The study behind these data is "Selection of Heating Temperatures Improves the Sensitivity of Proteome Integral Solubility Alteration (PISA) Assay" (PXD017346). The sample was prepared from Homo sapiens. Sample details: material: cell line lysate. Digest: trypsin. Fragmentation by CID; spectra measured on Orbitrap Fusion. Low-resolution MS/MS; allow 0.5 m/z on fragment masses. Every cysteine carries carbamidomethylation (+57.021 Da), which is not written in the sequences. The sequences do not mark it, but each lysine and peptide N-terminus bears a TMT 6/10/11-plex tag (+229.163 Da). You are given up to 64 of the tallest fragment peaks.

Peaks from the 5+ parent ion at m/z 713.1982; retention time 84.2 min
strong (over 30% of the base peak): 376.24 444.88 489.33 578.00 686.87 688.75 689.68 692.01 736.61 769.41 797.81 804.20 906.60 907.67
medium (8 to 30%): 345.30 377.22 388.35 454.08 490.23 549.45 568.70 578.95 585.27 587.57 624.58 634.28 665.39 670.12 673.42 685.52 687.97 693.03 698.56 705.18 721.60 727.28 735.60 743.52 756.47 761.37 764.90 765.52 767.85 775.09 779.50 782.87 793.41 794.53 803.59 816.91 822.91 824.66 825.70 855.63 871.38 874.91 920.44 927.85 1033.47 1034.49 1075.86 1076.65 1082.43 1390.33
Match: SYLLSLPTGDVPMDGMSVSDLGPVVLSLLK (confidence 90%)
Elemental formula: C155[13C]8H271N33[15N]2O48S2
Calculated mass: 3560.9491 Da
Precursor error: +1.5 ppm
Matched intensity: 33%
Backbone bonds with an ion: 9 of 29
Organism: Homo sapiens
Measured neutral mass: 3560.955 Da
Peak labels: 345.30 -> y4++, 376.24 -> y1+, 377.22 -> y1+ M+1, 489.33 -> y2+, 490.23 -> y2+ M+1, 549.45 -> y8++, 578.00 -> y9++, 689.68 -> y4+, 692.01 -> y11++, 735.60 -> y12++, 765.52 -> a5+, 793.41 -> b5+, 906.60 -> b6+, 907.67 -> b6+ M+1